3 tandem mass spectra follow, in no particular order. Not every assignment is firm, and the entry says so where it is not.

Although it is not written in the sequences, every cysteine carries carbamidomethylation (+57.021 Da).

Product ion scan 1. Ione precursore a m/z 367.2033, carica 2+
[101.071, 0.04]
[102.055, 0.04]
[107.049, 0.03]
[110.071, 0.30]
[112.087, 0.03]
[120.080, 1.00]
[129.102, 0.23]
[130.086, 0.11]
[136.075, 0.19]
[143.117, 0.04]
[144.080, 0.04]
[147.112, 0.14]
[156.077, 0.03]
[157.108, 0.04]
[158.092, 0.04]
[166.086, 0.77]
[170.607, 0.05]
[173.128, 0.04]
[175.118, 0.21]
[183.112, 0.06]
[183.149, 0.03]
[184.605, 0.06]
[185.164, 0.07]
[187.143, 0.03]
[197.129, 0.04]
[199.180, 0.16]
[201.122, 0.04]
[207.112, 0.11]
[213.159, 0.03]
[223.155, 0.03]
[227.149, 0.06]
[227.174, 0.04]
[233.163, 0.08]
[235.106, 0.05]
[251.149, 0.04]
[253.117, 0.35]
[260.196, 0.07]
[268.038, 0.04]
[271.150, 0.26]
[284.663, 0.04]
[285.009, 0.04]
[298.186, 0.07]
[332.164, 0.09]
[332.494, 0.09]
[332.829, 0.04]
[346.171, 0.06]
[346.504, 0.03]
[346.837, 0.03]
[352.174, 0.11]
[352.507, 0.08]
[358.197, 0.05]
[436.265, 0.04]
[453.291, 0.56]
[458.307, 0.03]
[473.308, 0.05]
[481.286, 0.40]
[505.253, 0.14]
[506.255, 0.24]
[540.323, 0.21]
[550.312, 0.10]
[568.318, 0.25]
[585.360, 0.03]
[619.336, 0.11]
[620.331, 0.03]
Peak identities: y1 at 166.086, y2 at 253.117, b3 at 271.150, b4^2 at 184.605, b5 at 481.286, b6 at 568.318, b6^2 at 284.663, y2-H2O at 235.106, b6-H2O at 550.312, a5 at 453.291, a6 at 540.323, prec-H2O^2 at 358.197, IS-CO internal at 173.128, IS-H2O internal at 183.112, IS internal at 201.122, imm R-NH3 at 112.087, imm F at 120.080
Ranked matches:
- RGGPISF	moderate, 80%

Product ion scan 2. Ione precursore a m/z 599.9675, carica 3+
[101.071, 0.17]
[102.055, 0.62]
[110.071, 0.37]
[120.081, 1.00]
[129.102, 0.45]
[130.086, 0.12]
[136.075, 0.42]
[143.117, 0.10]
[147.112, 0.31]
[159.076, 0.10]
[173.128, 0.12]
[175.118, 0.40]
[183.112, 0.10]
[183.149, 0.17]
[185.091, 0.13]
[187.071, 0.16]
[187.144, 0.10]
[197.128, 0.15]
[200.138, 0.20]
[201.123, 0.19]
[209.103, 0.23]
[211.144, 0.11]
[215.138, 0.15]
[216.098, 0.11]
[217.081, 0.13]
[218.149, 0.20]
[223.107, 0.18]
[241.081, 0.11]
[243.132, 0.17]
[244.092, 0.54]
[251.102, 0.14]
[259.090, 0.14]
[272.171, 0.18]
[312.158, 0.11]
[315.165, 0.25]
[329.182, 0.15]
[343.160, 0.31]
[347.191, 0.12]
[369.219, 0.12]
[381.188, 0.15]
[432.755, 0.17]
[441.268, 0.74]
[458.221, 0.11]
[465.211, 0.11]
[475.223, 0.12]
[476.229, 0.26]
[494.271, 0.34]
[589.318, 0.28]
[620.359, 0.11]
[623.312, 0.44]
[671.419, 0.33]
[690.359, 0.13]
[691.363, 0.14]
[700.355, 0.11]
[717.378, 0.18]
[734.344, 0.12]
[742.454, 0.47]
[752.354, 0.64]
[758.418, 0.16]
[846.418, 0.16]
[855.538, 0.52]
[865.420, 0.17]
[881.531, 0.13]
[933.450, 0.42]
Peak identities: y1 at 147.112, y2 at 218.149, y3 at 347.191, y4 at 476.229, y5 at 589.318, y6 at 717.378, y7 at 846.418, y8 at 933.450, b2 at 209.103, b4 at 381.188, b5 at 494.271, b6 at 623.312, b6^2 at 312.158, b7 at 752.354, y1-H2O at 129.102, y1-NH3 at 130.086, y2-H2O at 200.138, y2-NH3 at 201.123, y3-H2O at 329.182, y4-H2O at 458.221, y6-NH3 at 700.355, b7-H2O at 734.344, imm Q at 101.071, imm E at 102.055, imm H at 110.071
Ranked matches:
- HATALEELSEQLEQ(deam)AK	very strong, 99%
Modifications: deamidation on Q14
Chemical formula: C76H124N20O30
Monoisotopic mass: 1796.8792 Da
Mass error: +0.8 ppm
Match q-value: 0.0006
Protein's organism: Homo sapiens

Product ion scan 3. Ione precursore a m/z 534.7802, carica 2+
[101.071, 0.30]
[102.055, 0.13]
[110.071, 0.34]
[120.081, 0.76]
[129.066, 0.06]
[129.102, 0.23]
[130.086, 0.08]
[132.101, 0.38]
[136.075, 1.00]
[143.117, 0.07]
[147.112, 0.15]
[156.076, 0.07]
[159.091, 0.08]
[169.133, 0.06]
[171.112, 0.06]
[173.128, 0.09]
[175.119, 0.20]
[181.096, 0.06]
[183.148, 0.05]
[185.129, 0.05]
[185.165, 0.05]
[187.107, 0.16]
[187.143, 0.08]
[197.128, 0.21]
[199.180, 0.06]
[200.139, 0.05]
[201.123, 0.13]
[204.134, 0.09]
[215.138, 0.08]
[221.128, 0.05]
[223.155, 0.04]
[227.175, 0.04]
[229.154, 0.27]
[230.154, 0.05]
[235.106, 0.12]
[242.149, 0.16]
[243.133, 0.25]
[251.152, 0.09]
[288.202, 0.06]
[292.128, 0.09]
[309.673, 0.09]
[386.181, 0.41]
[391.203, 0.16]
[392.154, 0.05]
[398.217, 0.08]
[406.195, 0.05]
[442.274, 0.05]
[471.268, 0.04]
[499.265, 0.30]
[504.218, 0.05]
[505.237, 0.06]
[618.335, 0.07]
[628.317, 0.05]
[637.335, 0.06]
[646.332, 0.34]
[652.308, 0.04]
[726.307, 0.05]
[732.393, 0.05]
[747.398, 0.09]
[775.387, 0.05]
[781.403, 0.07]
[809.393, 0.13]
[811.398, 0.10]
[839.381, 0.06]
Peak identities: y1 at 132.101, b3 at 386.181, b4 at 499.265, b5 at 646.332, b6 at 809.393, y2-H2O at 242.149, y2-NH3 at 243.133, y3-NH3 at 406.195, b5-H2O at 628.317, a2 at 221.128, a4 at 471.268, a5 at 618.335, a6 at 781.403, YQ internal at 292.128, FHI internal at 398.217, imm Q at 101.071, imm H at 110.071, imm F at 120.081, imm Y at 136.075
Ranked matches:
- TFHIFYQL	very strong, 98%
Modifications: none
Chemical formula: C54H73N11O12
Monoisotopic mass: 1067.5440 Da
Mass error: +1.7 ppm
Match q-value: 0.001
Protein's organism: Homo sapiens

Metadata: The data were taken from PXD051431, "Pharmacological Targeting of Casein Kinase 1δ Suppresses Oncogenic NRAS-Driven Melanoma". This one is from Homo sapiens. The study asks how oncogenic NRAS Q61 mutants are stabilised in melanoma and identifies CK1δ and the deubiquitinase USP46 as regulators. Tandem affinity purification coupled to mass spectrometry was used to find interactors of FLAG-S-tagged NRAS Q61R and USP46, compared with an empty vector control, in melanoma cells. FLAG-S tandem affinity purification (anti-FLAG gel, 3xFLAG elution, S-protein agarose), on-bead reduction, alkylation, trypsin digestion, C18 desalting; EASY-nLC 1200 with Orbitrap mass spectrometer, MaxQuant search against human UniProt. Experimental condition: material: cells; treatment: bait: FLAG-S-USP46; extract: tandem affinity purification (anti-FLAG then S-protein). Digestion enzyme: trypsin. Precursors were fragmented using HCD; instrument: Q Exactive.